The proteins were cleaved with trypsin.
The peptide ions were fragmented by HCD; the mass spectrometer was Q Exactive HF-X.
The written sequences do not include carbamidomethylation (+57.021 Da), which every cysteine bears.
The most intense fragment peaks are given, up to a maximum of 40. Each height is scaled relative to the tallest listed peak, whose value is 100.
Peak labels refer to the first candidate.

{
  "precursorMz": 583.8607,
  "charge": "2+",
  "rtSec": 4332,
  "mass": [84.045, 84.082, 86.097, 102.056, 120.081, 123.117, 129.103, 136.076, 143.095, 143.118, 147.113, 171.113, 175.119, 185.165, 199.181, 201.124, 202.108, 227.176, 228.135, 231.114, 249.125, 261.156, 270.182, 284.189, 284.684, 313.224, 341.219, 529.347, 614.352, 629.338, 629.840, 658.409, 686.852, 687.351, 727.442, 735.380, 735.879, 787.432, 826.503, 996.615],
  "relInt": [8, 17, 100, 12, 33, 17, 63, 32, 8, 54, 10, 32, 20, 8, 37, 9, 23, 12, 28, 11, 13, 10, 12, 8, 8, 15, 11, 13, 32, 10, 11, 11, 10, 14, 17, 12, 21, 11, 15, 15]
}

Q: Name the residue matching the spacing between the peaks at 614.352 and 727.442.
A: Gap: 113.090 | Match: leucine or isoleucine (L/I) | Residue mass: 113.084

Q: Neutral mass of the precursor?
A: M = (m/z − 1.00728) × 2 = 1165.707 Da.

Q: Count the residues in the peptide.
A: Residues: 12.

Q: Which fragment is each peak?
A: {"147.113": "y1", "614.352": "y6", "727.442": "y7", "826.503": "y8", "996.615": "y10", "171.113": "b2", "228.135": "b3", "341.219": "b4", "129.103": "y1-H2O", "143.118": "a2", "313.224": "a4", "270.182": "internal VGL", "84.045": "imm E-H2O", "84.082": "imm K-NH3", "86.097": "imm L/I", "102.056": "imm E"}

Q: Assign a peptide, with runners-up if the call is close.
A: {"AVGLVLPELAGK": "high"}

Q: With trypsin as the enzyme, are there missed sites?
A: Missed sites: 0.

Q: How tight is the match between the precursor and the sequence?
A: Since the calculated m/z is 583.8608, the error works out to -0.2 ppm.

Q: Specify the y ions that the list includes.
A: y1, y6, y7, y8 and y10.